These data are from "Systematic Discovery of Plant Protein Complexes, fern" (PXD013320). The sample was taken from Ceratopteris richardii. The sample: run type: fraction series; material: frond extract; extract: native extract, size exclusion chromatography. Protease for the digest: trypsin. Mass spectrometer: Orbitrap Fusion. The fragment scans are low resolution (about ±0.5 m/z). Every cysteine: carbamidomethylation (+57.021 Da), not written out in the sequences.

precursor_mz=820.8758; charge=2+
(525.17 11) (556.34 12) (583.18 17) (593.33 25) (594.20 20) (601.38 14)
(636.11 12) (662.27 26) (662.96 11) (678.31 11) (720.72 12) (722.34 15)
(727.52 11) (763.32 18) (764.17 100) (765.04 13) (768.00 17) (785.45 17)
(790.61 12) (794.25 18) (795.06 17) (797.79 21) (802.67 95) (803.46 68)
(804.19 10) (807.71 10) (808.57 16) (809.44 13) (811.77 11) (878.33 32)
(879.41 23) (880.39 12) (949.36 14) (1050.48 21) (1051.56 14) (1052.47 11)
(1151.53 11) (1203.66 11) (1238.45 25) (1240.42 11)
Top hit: SITTSTTADGIEECR 0.99
Chemical formula: C64H109N19O29S | Calculated mass: 1639.7359 Da | Precursor error: +0.7 ppm | Backbone bonds with an ion: 6 of 14 | Precursor neutral mass: 1639.737 Da
Explained peaks:
y4+ 593.33
y6+ or b8+ 763.32
p-H2O++ 811.77
y7+ 878.33
y7+ iso1 879.41
y8+ 949.36
y9+ 1050.48
y9+ iso1 1051.56
y10+ 1151.53
y11+ 1238.45